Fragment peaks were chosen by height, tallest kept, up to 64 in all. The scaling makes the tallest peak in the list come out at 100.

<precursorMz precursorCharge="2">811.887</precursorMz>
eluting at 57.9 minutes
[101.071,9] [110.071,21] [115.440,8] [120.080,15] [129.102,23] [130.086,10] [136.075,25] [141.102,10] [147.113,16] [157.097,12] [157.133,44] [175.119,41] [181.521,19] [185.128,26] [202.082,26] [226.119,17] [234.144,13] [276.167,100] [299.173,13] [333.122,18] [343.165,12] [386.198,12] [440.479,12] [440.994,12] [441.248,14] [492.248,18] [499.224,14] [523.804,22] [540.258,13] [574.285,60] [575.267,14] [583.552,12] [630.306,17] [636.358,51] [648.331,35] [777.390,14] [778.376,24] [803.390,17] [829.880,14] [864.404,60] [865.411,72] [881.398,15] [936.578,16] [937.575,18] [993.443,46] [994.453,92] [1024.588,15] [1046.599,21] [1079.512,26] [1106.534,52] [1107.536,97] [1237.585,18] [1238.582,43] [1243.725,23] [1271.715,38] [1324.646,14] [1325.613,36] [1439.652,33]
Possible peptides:
- AINSMLESEGVTDTR (0.99)
Molecular formula: C65H111N19O27S | Theoretical neutral mass: 1621.7618 Da | Share of listed intensity explained: 36% | Bonds covered: 10 of 14 | Source protein: Lipase (TGME49_262400, S8F4M1) | Position in protein: 731-745 | Organism: Toxoplasma gondii | Stretches of unproven order: A1-I2, S8-E9, G10-V11, T12-D13
What each peak is: 276.17 [y2]; 574.29 [y5-17]; 864.40 [y8]; 1106.53 [y10]; 993.44 [y9]; 157.13 [a2]; 175.12 [y1]; 648.33 [y6]; 185.13 [b2]; 1237.59 [y11]; 333.12 [internal-NSM]; 492.25 [y4]; 803.39 [prec-17^2+]; 499.22 [b5-18]; 299.17 [b3]; 386.20 [b4]

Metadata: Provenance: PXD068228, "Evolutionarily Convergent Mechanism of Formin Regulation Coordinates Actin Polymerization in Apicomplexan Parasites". The sample analysed here came from Toxoplasma gondii ME49. Recorded for this sample: strain: ME49; extract: in-gel tryptic digest. Digestion was done with trypsin. Measured on Orbitrap Eclipse.